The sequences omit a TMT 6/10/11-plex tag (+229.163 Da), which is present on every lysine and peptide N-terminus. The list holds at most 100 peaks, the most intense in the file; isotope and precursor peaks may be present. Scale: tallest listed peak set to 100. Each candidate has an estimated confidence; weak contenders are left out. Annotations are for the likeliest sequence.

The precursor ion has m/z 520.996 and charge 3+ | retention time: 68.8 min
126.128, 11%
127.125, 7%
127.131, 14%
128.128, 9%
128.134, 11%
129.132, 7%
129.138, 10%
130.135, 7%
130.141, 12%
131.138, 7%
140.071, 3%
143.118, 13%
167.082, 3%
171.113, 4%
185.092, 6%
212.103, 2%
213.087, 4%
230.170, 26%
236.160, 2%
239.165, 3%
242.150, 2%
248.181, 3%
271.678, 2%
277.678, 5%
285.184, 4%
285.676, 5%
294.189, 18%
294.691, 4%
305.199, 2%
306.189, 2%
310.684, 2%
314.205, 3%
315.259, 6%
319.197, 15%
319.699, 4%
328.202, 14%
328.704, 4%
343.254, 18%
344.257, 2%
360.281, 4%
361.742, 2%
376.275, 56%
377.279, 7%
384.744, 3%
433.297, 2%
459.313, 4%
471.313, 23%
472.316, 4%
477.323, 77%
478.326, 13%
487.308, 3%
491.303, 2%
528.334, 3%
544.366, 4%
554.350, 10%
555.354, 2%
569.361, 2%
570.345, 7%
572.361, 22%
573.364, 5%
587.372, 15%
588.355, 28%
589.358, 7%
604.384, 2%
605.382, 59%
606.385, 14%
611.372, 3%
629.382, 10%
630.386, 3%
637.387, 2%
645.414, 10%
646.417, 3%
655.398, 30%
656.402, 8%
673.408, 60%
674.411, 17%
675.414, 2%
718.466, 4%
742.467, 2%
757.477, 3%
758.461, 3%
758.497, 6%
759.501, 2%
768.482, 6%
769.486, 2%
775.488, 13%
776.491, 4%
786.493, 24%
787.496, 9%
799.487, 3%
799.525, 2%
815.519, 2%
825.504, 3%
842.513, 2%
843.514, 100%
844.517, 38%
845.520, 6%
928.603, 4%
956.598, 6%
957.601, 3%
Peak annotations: reporter ion 126.128 | reporter ion 127.125 | reporter ion 127.131 | reporter ion 128.128 | reporter ion 128.134 | reporter ion 129.132 | reporter ion 129.138 | reporter ion 130.135 | reporter ion 130.141 | reporter ion 131.138 | internal LG-CO 143.118 | internal LG 171.113 | whole tag 230.170 | y2++ 239.165 | internal IQ 242.150 | y3-H2O++ 294.189 | y3-H2O++ M+1 294.691 | a1 315.259 | b1 343.254 | b1 M+1 344.257 | y1 376.275 | y1 M+1 377.279 | y2-H2O 459.313 | b2 471.313 | b2 M+1 472.316 | y2 477.323 | y2 M+1 478.326 | a3 544.366 | b3-H2O 554.350 | b3-H2O M+1 555.354 | b3 572.361 | b3 M+1 573.364 | y3-H2O 587.372 | y3-NH3 588.355 | y3-NH3 M+1 589.358 | y3 605.382 | y3 M+1 606.385 | a4 645.414 | a4 M+1 646.417 | b4-H2O 655.398 | b4-H2O M+1 656.402 | b4 673.408 | b4 M+1 674.411 | b4 M+2 675.414 | y4 718.466 | y5-H2O 757.477 | y5-NH3 758.461 | a5 758.497 | a5 M+1 759.501 | b5-H2O 768.482 | b5-H2O M+1 769.486 | y5 775.488 | y5 M+1 776.491 | b5 786.493 | b5 M+1 787.496 | a6 815.519 | b6-H2O 825.504 | b6 843.514 | b6 M+1 844.517 | b6 M+2 845.520 | a7 928.603 | b7 956.598 | b7 M+1 957.601
Best hit: IQTTLGIQTK
Conf.: near certain, 99%
Matched intensity: 87%
Cleavages seen: 9 of 9
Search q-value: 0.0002
Measured neutral mass: 1559.966 Da

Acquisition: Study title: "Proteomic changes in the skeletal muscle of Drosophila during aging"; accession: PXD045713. The sample material stems from Drosophila melanogaster. Experimental condition: run type: fraction series; strain: w1118; material: thorax (skeletal muscle), male; mixed conditions: age 1 week and 8 weeks; fraction: 8. Proteins were cut into peptides with trypsin. Acquired on Orbitrap Fusion with HCD.